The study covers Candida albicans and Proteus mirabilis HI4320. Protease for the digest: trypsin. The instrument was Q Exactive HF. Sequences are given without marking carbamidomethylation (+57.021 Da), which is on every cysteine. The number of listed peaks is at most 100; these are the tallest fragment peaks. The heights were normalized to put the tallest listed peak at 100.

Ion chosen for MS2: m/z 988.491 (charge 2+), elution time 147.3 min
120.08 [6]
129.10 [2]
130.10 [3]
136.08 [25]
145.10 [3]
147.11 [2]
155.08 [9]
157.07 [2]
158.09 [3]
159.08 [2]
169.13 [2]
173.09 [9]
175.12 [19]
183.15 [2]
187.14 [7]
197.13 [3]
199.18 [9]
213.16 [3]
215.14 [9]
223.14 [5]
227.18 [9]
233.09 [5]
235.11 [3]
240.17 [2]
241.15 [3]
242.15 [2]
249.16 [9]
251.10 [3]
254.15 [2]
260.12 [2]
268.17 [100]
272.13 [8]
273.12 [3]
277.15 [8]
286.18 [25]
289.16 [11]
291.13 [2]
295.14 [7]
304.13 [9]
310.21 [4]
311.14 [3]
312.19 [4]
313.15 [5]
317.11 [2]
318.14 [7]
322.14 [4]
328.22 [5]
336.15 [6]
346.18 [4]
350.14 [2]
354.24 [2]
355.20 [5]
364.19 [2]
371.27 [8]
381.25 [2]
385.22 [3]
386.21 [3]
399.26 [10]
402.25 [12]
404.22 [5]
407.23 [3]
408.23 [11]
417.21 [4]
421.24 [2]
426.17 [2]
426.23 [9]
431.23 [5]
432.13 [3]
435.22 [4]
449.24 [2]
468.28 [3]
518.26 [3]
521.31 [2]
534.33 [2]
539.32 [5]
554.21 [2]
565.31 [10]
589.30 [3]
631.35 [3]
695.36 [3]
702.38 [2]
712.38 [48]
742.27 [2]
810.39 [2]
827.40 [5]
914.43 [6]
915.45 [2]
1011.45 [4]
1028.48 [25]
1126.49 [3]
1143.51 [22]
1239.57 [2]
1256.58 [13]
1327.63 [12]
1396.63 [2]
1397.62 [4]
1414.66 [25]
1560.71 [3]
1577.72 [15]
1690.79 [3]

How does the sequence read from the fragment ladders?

For precursor m/z 988.491 and charge 2+: neutral mass 1974.967 Da.

The y ladder begins at 19.018 (water plus a proton) and is read from the C-terminus:
y1 175.12: +156.10 = R
y2 289.16: +114.04 = N
y3 402.25: +113.09 = L/I
y4 565.31: +163.06 = Y
y5 712.38: +147.07 = F
y6 827.40: +115.02 = D
y7 914.43: +87.03 = S
y8 1028.48: +114.05 = N
y9 1143.51: +115.03 = D
y10 1256.58: +113.07 = L/I
y11 1327.63: +71.05 = A
y12 1414.66: +87.03 = S
y13 1577.72: +163.06 = Y
y14 1690.79: +113.07 = L/I
Going from the last y ion to the whole peptide (MH+): 285.18 = a gap of unknown composition

b ions read from the N-terminal end; the starting point is a proton (1.007):
b2 173.09: +172.08 = tentatively A + T, order unknown
b3 286.18: +113.09 = L/I
b4 399.26: +113.08 = L/I

The steps fix <172.08>LLYSALDNSDFYLNR, where a mass stands for residues that they leave open. Mass does not tell L from I, so L stands for either.

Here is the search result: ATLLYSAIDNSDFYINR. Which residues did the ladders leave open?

172.08: AT, 172.085 by calculation
The peptide's calculated mass is 1974.969 Da.

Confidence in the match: near certain
Fragment ions: 120.08 is imm. F, 136.08 is imm. Y, 145.10 is a2, 155.08 is b2-H2O, 158.09 is y1-NH3, 159.08 is int. SA, 173.09 is b2, 175.12 is y1, 187.14 is int. TL-CO, 197.13 is int. TL-H2O, 199.18 is int. LL-CO, 215.14 is int. TL, 227.18 is int. LL, 233.09 is int. YS-H2O, 249.16 is int. LY-CO, 251.10 is int. YS, 268.17 is b3-H2O, 272.13 is y2-NH3, 277.15 is int. LY, 286.18 is b3, 289.16 is y2, 304.13 is int. YSA-H2O, 310.21 is int. TLL-H2O, 311.14 is int. FY, 317.11 is int. DNS, 322.14 is int. YSA, 328.22 is int. TLL, 346.18 is int. LYS-H2O, 350.14 is int. SDF, 364.19 is int. LYS, 371.27 is a4, 381.25 is b4-H2O, 385.22 is y3-NH3, 399.26 is b4, 402.25 is y3, 432.13 is int. DNSD, 435.22 is int. LYSA, 565.31 is y4, 631.35 is b6-H2O, 695.36 is y5-NH3, 702.38 is b7-H2O, 712.38 is y5, 827.40 is y6, 914.43 is y7, 1011.45 is y8-NH3, 1028.48 is y8, 1126.49 is y9-NH3, 1143.51 is y9, 1239.57 is y10-NH3, 1256.58 is y10, 1327.63 is y11, 1397.62 is y12-NH3, 1414.66 is y12, 1577.72 is y13, 1690.79 is y14